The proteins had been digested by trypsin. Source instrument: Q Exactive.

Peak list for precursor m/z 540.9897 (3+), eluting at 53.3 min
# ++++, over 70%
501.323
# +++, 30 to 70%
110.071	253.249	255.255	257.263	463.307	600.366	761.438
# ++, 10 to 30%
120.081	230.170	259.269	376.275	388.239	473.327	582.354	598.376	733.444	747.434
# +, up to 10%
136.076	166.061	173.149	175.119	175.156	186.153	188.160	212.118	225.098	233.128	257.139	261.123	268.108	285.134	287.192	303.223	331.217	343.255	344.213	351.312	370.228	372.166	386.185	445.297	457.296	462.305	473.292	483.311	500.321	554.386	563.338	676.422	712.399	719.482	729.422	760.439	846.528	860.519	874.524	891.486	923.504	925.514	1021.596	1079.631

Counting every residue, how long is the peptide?
Its length is 10 residues.

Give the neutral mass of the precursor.
From (m/z − 1.00728) × 3 we get 1619.947 Da.

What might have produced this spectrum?
[+229.1629]-TGLPYIFHSK[+229.1629] [99%]

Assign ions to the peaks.
y1 376.275
y2 463.307
y3 600.366
y4 747.434
y5 860.519
b1 331.217
b2 388.239
b3 501.323
b4 598.376
b5 761.438
b6 874.524
b7 1021.596
y2-18 445.297
y3-18 582.354
y4-18 729.422
b2-18 370.228
b3-18 483.311
a1 303.223
a3 473.327
a5 733.444
a6 846.528
internal HS 225.098
internal PY-28 233.128
internal FH-28 257.139
internal PY 261.123
internal FH 285.134
internal FHS 372.166
Imm-H 110.071
Imm-F 120.081
Imm-Y 136.076
intact tag 230.170

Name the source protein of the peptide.
UDP-arabinopyranose mutase (KIW84_036192, A0A9D4Y4X1, Pisum sativum), residues 256 to 265.

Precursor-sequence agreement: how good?
The calculated m/z equals 540.9886; accordingly, the error equals +1.9 ppm.

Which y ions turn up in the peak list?
y1, y2, y3, y4 and y5.

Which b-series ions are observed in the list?
b1, b2, b3, b4, b5, b6 and b7.